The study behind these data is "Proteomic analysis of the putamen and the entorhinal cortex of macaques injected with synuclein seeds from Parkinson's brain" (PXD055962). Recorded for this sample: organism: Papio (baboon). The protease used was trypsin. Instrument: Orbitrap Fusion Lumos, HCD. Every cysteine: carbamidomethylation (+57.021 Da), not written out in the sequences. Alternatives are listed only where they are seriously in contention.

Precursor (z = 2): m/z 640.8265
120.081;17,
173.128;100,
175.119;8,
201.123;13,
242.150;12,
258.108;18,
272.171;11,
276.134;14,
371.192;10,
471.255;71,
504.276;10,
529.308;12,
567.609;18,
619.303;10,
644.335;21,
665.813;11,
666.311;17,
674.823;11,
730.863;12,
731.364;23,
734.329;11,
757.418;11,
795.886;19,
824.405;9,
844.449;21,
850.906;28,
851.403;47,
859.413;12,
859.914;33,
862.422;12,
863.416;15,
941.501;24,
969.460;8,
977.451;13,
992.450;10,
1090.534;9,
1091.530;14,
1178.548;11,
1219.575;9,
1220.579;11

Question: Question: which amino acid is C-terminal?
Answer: That is arginine (R).

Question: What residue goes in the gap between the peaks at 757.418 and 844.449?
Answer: A difference of 87.031 is observed; it matches serine (S), residue mass 87.032.

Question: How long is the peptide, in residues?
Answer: 11 residues long.

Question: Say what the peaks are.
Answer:
y1 +R 175.12
y2 +P 272.17
y4 +EK 529.31
y5 +D 644.34
y6 +L 757.42
y7 +S 844.45
y8 +P 941.50
y8²⁺ 471.26
b6-H2O 619.30
b7-H2O 734.33
b9-NH3 992.45

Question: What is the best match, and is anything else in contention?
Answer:
1. (-17.03)-QDLPSLDEKPR | 99%
Likely co-fragmented peptide: SIQEIQELDKDDESLR (3+, m/z 639.98): b2 201.12, y4 504.28, y7 862.42, y8 977.45, y9 1090.53, y10 1219.58